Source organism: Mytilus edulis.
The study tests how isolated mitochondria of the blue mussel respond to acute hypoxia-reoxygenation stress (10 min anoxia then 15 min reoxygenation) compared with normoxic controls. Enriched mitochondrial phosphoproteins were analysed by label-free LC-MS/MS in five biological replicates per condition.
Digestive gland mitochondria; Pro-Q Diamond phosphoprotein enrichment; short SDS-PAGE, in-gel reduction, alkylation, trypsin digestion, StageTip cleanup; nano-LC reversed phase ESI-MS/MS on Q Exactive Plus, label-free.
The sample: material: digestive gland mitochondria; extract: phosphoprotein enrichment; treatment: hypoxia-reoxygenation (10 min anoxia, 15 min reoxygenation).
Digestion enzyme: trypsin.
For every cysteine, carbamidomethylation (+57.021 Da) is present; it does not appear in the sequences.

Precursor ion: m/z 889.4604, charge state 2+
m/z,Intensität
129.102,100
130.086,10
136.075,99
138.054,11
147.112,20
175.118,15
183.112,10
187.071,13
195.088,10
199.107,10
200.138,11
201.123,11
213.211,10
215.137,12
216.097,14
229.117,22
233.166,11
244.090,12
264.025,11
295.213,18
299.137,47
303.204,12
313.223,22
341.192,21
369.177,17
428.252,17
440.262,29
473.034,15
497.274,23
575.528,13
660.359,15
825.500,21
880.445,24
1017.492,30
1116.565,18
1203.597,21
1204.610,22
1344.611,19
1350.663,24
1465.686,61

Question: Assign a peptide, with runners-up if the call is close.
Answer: KAIDFSVYDEIGHGVK (0.99)

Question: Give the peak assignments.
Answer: y1-H2O 129.102; immonium Y 136.075; y13 1465.686; y9 1017.492; y4 440.262; parent-H2O++ 880.445; y12 1350.663; y5 497.274; b3 313.223; int ID 229.117; y11 M+1 1204.610; y11 1203.597; y1 147.112; y10 1116.565; b3-H2O 295.213; b4 428.252; y3 303.204; b2 200.138; int ID-CO 201.123; y1-NH3 130.086; int GH 195.088; b2-NH3 183.112

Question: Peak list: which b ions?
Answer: b2, b3 and b4.